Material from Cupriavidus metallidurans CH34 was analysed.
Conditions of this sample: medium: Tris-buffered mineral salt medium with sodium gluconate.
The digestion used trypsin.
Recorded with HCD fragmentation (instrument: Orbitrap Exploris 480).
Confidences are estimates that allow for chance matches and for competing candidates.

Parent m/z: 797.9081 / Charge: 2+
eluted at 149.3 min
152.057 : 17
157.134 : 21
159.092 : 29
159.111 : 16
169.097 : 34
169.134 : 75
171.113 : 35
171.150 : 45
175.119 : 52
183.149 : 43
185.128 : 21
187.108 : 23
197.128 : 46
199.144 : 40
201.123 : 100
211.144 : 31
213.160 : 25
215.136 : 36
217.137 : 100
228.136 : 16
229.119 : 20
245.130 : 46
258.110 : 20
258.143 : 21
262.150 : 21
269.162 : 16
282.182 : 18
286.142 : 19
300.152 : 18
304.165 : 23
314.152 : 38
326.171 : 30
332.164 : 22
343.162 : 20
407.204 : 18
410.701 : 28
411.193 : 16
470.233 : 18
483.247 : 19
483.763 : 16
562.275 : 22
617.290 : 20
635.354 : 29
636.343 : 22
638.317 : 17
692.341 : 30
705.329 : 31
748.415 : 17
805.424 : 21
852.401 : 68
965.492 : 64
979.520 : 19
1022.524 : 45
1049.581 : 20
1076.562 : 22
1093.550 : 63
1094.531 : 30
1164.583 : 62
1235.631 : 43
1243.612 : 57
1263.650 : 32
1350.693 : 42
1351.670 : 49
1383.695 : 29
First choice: MISVAQLFC(+57.02)ELQR
Probability: 0.99
Molecular formula: C69H115N19O20S2
Calculated mass: 1593.8007 Da
Share of listed intensity explained: 33%
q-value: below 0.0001
Source protein: Isochorismatase hydrolase (ycaC, Q1LFE3)
Position in protein: 169-181
Residues the ladder does not order: M1-I2, C9-Q12
Peaks accounted for: y1 at 175.12, y5 at 705.33, y6 at 852.40, y7 at 965.49, y7^2 at 483.25, y8 at 1093.55, y9 at 1164.58, y10 at 1263.65, y11 at 1350.69, b2 at 245.13, b3 at 332.16, b3-H2O at 314.15, a2 at 217.14, a3 at 304.17, internal-SVA at 258.14